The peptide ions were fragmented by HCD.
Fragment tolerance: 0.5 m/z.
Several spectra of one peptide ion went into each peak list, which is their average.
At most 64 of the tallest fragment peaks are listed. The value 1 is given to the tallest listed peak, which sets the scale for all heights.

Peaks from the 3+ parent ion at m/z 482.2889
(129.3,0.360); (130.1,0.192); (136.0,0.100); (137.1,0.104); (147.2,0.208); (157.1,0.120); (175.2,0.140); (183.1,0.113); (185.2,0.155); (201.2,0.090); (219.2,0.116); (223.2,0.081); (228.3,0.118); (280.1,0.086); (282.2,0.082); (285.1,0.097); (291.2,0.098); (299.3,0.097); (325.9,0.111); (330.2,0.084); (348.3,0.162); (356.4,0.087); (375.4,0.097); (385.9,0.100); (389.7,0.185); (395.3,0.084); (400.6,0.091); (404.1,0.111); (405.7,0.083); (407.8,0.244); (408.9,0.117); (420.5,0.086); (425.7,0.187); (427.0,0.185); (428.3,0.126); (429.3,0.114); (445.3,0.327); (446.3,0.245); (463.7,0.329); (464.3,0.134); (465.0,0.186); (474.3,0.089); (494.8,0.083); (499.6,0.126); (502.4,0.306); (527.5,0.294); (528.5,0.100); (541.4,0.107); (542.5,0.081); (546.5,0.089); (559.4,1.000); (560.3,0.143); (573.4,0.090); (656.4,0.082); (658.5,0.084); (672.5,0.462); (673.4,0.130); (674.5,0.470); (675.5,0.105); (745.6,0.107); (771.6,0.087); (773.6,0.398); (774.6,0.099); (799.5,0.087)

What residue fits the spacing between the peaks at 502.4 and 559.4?
The difference is 57.0, which corresponds to glycine (G), residue mass 57.0.

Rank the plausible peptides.
KVTVVFVLGGPGSGK
Assignment confidence: 99%

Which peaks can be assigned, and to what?
mz,ion
559.4,y7
674.5,b6
672.5,y8
773.6,b7
129.3,y1-H2O
463.7,b9-H2O++
445.3,y5
502.4,y6
527.5,b5
147.2,y1
348.3,y4
560.3,y7 M+1
673.4,y8 M+1
428.3,b4 or y5-NH3
228.3,b2
675.5,b6 M+1
528.5,b5 M+1
774.6,b7 M+1
291.2,y3
656.4,b6-H2O

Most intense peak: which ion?
The peak at m/z 559.4 is the ion y7, which here means the last 7 residues (GGPGSGK), charge 1+.

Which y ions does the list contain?
y1, y3, y4, y5, y6, y7 and y8.

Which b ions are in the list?
b2, b5, b6 and b7.